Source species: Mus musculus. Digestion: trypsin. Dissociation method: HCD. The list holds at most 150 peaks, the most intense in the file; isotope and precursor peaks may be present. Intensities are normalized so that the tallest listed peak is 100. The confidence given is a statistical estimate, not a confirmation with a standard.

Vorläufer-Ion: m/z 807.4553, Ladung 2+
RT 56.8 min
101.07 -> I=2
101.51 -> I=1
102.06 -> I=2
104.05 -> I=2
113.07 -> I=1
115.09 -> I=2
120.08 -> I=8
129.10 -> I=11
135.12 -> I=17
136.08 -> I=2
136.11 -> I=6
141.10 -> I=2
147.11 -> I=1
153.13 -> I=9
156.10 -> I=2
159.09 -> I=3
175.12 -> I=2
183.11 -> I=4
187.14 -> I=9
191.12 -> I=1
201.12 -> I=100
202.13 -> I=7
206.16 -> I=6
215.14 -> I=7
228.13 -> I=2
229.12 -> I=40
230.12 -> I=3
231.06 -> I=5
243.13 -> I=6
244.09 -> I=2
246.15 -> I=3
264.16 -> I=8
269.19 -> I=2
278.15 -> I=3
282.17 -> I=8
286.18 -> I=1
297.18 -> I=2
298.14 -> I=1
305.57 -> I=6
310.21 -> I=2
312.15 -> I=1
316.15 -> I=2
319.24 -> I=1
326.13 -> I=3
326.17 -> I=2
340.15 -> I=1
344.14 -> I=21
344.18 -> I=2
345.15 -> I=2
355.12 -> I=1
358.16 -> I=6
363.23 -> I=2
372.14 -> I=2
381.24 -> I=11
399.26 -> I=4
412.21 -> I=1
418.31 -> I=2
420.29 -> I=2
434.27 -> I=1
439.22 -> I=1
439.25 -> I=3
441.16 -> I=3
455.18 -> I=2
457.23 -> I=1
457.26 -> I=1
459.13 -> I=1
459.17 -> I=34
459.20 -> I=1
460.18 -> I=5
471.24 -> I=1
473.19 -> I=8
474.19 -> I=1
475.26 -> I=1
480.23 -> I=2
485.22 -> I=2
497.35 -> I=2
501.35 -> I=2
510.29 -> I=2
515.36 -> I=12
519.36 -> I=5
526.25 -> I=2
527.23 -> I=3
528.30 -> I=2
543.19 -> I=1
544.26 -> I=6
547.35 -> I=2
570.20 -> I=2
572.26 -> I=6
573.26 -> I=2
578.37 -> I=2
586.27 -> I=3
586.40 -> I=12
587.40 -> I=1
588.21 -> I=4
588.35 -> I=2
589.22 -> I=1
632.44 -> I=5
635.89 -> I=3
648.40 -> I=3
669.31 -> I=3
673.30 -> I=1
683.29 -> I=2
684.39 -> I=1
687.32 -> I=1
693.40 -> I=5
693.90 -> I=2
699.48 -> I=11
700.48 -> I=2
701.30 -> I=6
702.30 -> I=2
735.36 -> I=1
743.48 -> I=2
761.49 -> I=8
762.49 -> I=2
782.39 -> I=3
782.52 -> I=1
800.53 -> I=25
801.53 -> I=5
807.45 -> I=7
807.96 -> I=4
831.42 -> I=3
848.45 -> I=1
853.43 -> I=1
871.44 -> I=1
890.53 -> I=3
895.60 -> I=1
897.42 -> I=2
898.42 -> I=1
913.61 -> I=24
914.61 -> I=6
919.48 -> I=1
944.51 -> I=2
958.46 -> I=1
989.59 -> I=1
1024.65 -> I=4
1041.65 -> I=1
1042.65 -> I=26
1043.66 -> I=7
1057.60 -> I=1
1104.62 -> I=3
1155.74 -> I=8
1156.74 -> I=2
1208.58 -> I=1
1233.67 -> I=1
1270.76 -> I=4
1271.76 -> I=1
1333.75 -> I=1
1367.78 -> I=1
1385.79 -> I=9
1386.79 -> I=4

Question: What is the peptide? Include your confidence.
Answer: DIDDLELTLAK[+6.0201]VEK[+6.0201]
Confidence: confident
Runners-up: none

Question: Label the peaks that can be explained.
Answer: [(102.06, "immonium E"), (135.12, "y1-18"), (136.11, "y1-17"), (153.13, "y1"), (187.14, "int. LT-28"), (201.12, "a2"), (202.13, "a2 M+1"), (206.16, "int. AK[+6.0201]"), (215.14, "int. LT"), (229.12, "b2"), (230.12, "b2 M+1"), (231.06, "int. DD"), (243.13, "int. LE"), (264.16, "y2-18"), (282.17, "y2"), (286.18, "int. TLA"), (316.15, "a3"), (319.24, "int. LAK[+6.0201]"), (326.13, "b3-18"), (326.17, "int. ELT-18"), (340.15, "int. DLE-18"), (344.14, "b3"), (344.18, "int. ELT"), (345.15, "b3 M+1"), (358.16, "int. DLE"), (363.23, "y3-18"), (381.24, "y3"), (399.26, "int. LTLA"), (418.31, "int. LAK[+6.0201]V"), (420.29, "int. TLAK[+6.0201]"), (434.27, "int. AK[+6.0201]VE"), (441.16, "b4-18"), (457.23, "int. IDDL"), (457.26, "int. LELT"), (459.17, "b4"), (460.18, "b4 M+1"), (471.24, "int. DLEL"), (473.19, "int. DDLE"), (474.19, "int. DDLE M+1"), (497.35, "y4-18"), (515.36, "y4"), (544.26, "a5"), (572.26, "b5"), (573.26, "b5 M+1"), (578.37, "y10^2+"), (586.40, "y5"), (587.40, "y5 M+1"), (635.89, "y11^2+"), (673.30, "a6"), (683.29, "b6-18"), (684.39, "y12-18^2+"), (693.40, "y12^2+"), (693.90, "y12^2+ M+1"), (699.48, "y6"), (700.48, "y6 M+1"), (701.30, "b6"), (702.30, "b6 M+1"), (782.52, "y7-18"), (800.53, "y7"), (801.53, "y7 M+1"), (807.45, "p^2+"), (807.96, "p^2+ M+1"), (895.60, "y8-18"), (897.42, "b8-18"), (898.42, "b8-18 M+1"), (913.61, "y8"), (914.61, "y8 M+1"), (1024.65, "y9-18"), (1042.65, "y9"), (1043.66, "y9 M+1"), (1155.74, "y10"), (1156.74, "y10 M+1"), (1233.67, "b11"), (1270.76, "y11"), (1271.76, "y11 M+1"), (1367.78, "y12-18"), (1385.79, "y12"), (1386.79, "y12 M+1")]

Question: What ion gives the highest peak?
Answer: The m/z 201.12 peak is a2, meaning the first 2 residues (DI), charge 1+, minus CO.

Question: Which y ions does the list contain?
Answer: y1, y2, y3, y4, y5, y6, y7, y8, y9, y10, y11 and y12.

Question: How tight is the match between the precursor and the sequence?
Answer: The error is -0.1 ppm, given a calculated m/z of 807.4554.